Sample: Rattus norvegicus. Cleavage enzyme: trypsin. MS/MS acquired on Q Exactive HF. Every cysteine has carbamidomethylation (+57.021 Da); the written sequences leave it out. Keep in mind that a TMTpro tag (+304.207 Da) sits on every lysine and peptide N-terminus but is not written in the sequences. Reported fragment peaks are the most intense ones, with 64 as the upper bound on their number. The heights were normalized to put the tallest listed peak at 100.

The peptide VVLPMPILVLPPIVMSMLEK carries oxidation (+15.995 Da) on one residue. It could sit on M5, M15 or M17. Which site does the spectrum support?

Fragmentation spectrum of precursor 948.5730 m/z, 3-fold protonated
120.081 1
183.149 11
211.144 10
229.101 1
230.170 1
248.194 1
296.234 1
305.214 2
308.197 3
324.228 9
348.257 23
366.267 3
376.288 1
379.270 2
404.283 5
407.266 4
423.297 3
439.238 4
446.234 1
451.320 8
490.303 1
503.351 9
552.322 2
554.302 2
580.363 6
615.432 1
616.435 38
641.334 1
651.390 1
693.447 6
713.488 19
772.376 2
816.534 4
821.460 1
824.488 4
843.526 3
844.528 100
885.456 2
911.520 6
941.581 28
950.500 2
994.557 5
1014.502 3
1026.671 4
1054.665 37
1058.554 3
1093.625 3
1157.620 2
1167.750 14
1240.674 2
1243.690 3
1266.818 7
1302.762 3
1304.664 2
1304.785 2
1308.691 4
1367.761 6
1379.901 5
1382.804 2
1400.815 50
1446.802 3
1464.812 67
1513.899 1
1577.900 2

Looking at y4 at 824.488 and y5 at 911.520, the match is with M15, not with M17. ion(s): b5 at 844.528, b7 at 1054.665 and y10 at 1464.812 | fits: M15 | does not fit: M5. The modified site is M15, giving VVLPMPILVLPPIVM(ox)SMLEK.

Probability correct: 0.99
Explained peaks: 183.149 int(LP-CO), 211.144 int(LP), 229.101 int(PM), 305.214 intact tag, 308.197 int(LPP), 324.228 int(PIL), 376.288 a1, 404.283 b1, 407.266 int(VLPP), 423.297 int(PILV), 439.238 int(LPMP), 451.320 y1, 503.351 b2, 552.322 int(PMPIL), 554.302 int(PPIVM(ox)), 580.363 y2, 616.435 b3, 641.334 int(PPIVM(ox)S), 651.390 int(PMPILV), 693.447 y3, 713.488 b4, 816.534 a5, 824.488 y4, 844.528 b5, 911.520 y5, 941.581 b6, 994.557 y6-CH4SO, 1026.671 a7, 1054.665 b7, 1058.554 y6, 1093.625 y7-CH4SO, 1157.620 y7, 1167.750 b8, 1266.818 b9, 1367.761 y9, 1379.901 b10, 1400.815 y10-CH4SO, 1446.802 y10-H2O, 1464.812 y10, 1513.899 y11-CH4SO, 1577.900 y11